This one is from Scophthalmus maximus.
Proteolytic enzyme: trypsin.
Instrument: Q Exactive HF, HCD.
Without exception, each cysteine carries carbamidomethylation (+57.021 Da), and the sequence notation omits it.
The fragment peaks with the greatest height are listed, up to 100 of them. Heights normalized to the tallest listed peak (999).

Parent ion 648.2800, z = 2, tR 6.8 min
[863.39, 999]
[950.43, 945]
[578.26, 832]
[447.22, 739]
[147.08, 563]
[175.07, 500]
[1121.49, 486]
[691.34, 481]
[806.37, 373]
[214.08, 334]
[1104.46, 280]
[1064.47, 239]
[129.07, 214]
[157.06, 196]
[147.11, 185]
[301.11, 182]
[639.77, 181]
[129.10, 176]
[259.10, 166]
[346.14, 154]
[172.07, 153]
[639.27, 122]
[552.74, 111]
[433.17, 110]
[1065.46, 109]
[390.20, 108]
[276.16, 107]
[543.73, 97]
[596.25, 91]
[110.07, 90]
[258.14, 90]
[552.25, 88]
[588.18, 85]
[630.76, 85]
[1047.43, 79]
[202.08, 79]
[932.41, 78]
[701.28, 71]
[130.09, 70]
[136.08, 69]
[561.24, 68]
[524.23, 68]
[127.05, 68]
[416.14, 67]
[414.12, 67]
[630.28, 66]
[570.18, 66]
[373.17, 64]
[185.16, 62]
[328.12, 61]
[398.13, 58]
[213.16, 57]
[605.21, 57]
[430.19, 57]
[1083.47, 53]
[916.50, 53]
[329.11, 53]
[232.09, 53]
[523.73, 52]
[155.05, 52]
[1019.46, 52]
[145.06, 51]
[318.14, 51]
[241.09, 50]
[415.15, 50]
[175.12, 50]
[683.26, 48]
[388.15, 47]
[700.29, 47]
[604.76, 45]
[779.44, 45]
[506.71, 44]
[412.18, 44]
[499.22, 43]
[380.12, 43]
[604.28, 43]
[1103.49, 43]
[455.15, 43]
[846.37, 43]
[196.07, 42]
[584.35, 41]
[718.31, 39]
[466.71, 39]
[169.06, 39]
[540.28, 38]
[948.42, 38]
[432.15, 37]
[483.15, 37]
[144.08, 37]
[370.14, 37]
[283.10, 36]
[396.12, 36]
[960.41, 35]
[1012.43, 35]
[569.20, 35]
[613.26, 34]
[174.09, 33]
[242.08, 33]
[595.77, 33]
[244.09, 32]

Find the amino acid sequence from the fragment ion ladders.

Given a precursor m/z of 648.2800 and a charge of 2+, the neutral mass equals 1294.545 Da.

y ions: C-terminus first, starting mass water plus a proton (19.018):
y1 147.11: +128.09 = K
y2 276.16: +129.05 = E
y3 390.20: +114.04 = N
y4 447.22: +57.02 = G
y5 578.26: +131.04 = M
y6 691.34: +113.08 = L/I
y7 806.37: +115.03 = D
y8 863.39: +57.02 = G
y9 950.43: +87.04 = S
y10 1064.47: +114.04 = N
y11 1121.49: +57.02 = G
The last y ion falls 174.06 short of MH+, which corresponds to a mass that would fit S + S

From the N-terminus, the b series, with one proton (1.007) as its origin:
b2 175.07: +174.06 = a mass that would fit S + S
b3 232.09: +57.02 = G
b4 346.14: +114.05 = N
b5 433.17: +87.03 = S
b ion 718.31: +285.14 = a gap (could be E + R, or V + W, in either order)

Reading, N- to C-terminus: [174.06]GNSGDLMGNEK (unresolved stretches are given as masses). L = Leu or Ile.

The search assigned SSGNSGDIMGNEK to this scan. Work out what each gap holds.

174.06 Da is SS, whose residues add up to 174.064.
Peptide mass: 1294.546 Da (calculated).

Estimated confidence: 99%
Matched peaks: 127.05 -> int. SG-H2O, 129.10 -> y1-H2O, 130.09 -> y1-NH3, 144.08 -> int. GN-CO, 145.06 -> int. SG, 147.08 -> a2, 147.11 -> y1, 157.06 -> b2-H2O, 172.07 -> int. GN, 174.09 -> int. NS-CO, 175.07 -> b2, 202.08 -> int. NS, 214.08 -> b3-H2O, 232.09 -> b3, 241.09 -> int. SGN-H2O, 244.09 -> int. NE, 258.14 -> y2-H2O, 259.10 -> int. SGN, 276.16 -> y2, 283.10 -> int. GNE-H2O, 301.11 -> int. GNE, 318.14 -> a4, 328.12 -> b4-H2O, 329.11 -> b4-NH3, 346.14 -> b4, 373.17 -> y3-NH3, 390.20 -> y3, 415.15 -> b5-H2O, 416.14 -> b5-NH3, 430.19 -> y4-NH3, 432.15 -> int. MGNE, 433.17 -> b5, 447.22 -> y4, 466.71 -> y9-H2O^2+, 523.73 -> y10-H2O^2+, 524.23 -> y10-NH3^2+, 552.74 -> y11-NH3^2+, 578.26 -> y5, 596.25 -> y12-NH3^2+, 604.76 -> y12^2+, 639.27 -> prec-H2O^2+, 639.77 -> prec-NH3^2+, 691.34 -> y6, 700.29 -> b8-H2O, 701.28 -> b8-NH3, 718.31 -> b8, 806.37 -> y7, 846.37 -> y8-NH3, 863.39 -> y8, 932.41 -> y9-H2O, 950.43 -> y9, 1047.43 -> y10-NH3, 1064.47 -> y10, 1103.49 -> y11-H2O, 1104.46 -> y11-NH3, 1121.49 -> y11